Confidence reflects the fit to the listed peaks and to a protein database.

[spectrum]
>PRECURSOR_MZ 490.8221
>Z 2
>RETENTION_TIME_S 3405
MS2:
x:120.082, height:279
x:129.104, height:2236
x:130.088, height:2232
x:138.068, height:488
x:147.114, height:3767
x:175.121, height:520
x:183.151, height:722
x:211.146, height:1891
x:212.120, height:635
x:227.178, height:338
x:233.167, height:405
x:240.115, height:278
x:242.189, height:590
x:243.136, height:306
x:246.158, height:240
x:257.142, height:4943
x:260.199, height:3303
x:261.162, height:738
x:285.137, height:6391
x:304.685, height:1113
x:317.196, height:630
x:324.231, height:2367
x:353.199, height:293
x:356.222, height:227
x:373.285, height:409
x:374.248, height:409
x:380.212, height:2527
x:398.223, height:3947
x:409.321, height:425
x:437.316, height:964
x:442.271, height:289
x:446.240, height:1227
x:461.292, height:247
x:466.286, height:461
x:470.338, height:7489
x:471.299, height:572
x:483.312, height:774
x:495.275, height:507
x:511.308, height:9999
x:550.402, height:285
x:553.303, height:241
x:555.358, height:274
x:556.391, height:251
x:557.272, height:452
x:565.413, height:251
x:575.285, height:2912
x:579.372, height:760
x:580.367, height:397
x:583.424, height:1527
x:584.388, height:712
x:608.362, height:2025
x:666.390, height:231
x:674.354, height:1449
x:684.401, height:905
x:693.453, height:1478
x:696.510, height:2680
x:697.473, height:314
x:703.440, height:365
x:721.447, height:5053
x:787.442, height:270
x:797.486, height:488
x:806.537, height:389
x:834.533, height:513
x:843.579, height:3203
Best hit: HFILPLLK - secure
Modifications: none; Intensity explained: 82%; Observed mass: 979.630 Da; Order not fixed by the main ion series: none
Assignments:
120.082,immonium F
129.104,y1-H2O
130.088,y1-NH3
147.114,y1
183.151,int. LP-CO
211.146,int. LP
227.178,int. IL
233.167,int. FI-CO
242.189,y2-H2O
257.142,a2
260.199,y2
261.162,int. FI
285.137,b2
304.685,b5^2
324.231,int. ILP
373.285,y3
374.248,int. FIL
380.212,b3-H2O
398.223,b3
437.316,int. ILPL
470.338,y4
471.299,int. FILP
483.312,a4
511.308,b4
580.367,a5
583.424,y5
608.362,b5
693.453,a6
696.510,y6
703.440,b6-H2O
721.447,b6
806.537,a7
834.533,b7
843.579,y7

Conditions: Digestion of the proteins employed trypsin. Instrument used: Orbitrap Fusion Lumos. Fragmentation used: HCD.